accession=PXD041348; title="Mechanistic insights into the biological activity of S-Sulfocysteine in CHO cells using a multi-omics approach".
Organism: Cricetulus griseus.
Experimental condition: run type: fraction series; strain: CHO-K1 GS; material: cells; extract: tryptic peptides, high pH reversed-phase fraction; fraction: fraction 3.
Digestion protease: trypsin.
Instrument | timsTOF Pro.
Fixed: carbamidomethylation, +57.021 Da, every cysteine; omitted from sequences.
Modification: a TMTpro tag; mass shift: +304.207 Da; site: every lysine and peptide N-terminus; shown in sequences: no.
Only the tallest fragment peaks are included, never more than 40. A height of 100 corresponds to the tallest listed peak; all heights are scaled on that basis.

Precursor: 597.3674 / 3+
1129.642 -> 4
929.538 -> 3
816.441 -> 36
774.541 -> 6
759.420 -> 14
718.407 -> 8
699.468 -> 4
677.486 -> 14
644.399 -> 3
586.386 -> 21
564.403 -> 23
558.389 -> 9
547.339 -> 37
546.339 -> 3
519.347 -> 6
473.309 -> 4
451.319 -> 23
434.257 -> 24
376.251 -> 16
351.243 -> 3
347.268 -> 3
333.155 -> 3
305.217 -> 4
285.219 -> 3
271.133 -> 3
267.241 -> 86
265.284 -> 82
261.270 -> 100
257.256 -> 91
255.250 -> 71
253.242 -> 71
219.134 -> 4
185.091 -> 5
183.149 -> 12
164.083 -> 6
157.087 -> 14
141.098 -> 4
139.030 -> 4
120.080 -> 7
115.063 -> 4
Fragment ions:
m/z 547.339: b2+
m/z 816.441: b5+
m/z 434.257: b1+
m/z 451.319: y1+
m/z 564.403: y2+
m/z 677.486: y3+
m/z 759.420: b4+
m/z 774.541: y4+
m/z 519.347: a2+
m/z 644.399: b3+
What it could be:
  ELPDGLSPLLK (almost certain, 99%)
Formula: C70[13C]14H142N14[15N]4O23
Mass error: -2.4 ppm
Intensity explained: 22%
Bonds covered: 9 of 10
Stretches of unproven order: L6-S7